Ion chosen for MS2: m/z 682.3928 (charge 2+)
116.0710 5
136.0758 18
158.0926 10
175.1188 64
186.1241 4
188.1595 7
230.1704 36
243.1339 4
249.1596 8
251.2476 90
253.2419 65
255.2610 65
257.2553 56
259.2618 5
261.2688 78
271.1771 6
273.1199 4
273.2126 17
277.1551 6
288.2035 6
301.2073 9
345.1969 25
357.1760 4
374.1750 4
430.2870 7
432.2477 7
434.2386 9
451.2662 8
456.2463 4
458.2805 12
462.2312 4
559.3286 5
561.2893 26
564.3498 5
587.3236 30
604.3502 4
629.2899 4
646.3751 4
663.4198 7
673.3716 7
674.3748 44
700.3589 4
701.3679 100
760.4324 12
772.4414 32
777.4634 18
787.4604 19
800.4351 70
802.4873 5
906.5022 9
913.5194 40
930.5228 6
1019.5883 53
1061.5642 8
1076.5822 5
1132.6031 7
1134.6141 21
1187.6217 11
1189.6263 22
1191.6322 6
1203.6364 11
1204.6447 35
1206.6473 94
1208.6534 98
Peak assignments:
y1 +R	175.1188
y2 +L	288.2035
y3 +Y	451.2662
y4 +I	564.3498
y5 +V	663.4198
y6 +N	777.4634
y7 +E	906.5022
y8 +L	1019.5883
b1 +(tmt)-D	345.1969
b2 +L	458.2805
b3 +E	587.3236
b4 +N	701.3679
b5 +V	800.4351
b6 +I	913.5194
b7 +Y	1076.5822
y1-17	158.0926
y2-17	271.1771
y3-17	434.2386
y6-17	760.4324
a2	430.2870
a3	559.3286
a4	673.3716
a5	772.4414
int LEN	357.1760
int LENV	456.2463
Y immonium	136.0758
tag ion	230.1704
ID: (tmt)-DLENVIYLR
Est. probability: 99%
Could also be: none close
Monoisotopic mass: 1362.7710 Da | Precursor error: +0.0 ppm | Matched intensity: 41% | Cleavages seen: 8 of 8 | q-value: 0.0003 | Protein match: Dynein regulatory complex subunit 3 (MGAL_10B047733, A0A8B6DGN3) | Position in protein: 151-159 | Residues whose order the peaks leave open: none

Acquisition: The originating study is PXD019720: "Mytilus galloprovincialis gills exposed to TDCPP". Organism(s): Mytilus galloprovincialis. Sample conditions: run type: fraction series; material: gills; mixed conditions: control, solvent control (acetone) and TDCPP 10 µg/L at 7 and 28 days; extract: high pH reversed-phase peptide fraction; fraction: fraction 4. Protein cleavage by trypsin. Recorded on LTQ Orbitrap Elite.